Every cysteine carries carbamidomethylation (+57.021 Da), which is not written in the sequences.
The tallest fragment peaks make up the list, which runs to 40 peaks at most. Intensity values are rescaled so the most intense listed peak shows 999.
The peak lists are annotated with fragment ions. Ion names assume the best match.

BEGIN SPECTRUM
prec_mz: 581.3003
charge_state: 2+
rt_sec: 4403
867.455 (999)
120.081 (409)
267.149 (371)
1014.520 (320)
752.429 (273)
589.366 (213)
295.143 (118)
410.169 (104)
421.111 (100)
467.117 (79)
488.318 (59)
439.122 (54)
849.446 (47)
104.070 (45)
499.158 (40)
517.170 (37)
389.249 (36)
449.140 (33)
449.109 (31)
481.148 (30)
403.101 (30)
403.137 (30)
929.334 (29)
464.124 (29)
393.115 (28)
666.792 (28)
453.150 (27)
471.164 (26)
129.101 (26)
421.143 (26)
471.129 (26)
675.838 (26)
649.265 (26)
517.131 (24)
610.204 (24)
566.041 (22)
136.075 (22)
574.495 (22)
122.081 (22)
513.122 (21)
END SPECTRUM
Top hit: unassigned

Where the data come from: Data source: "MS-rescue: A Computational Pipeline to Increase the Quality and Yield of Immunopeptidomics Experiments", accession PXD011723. Organism of origin: Homo sapiens. Sample details: strain: Jurkat; material: cells; health: T-cell acute lymphoblastic leukemia; treatment: lysis with Triton X-100; dose: 0.113% (w/v); detergent concentration: high relative to critical micelle concentration; extract: HLA class I immunoprecipitation (W6/32); fraction: pooled even fractions. Which protease was used? None; the peptides were measured undigested. The experiment used Orbitrap Fusion Lumos as its mass spectrometer.